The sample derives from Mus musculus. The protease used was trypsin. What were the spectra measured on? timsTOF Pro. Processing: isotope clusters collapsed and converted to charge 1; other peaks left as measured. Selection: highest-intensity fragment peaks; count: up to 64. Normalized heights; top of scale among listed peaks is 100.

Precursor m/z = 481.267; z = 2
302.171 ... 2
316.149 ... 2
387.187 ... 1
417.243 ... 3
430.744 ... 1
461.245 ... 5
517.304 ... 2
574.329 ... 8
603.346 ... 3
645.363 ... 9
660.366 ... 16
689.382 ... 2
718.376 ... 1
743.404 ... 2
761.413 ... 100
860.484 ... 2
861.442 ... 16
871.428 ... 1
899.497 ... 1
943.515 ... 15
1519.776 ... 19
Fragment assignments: 302.17 b(3); 417.24 y(3); 430.74 y(7)++; 603.35 y(4); 660.37 y(5); 743.40 y(6)-H2O; 761.41 y(6); 860.48 y(7)
ID: TVTGK(cm)IER
Confidence in the match: likely, 65%
Not ruled out: TVTGK(cm)LER (long shot, 10%); none of these (long shot, 25%)
These differ only by I and L, which have the same mass.
Precursor neutral mass: 960.519 Da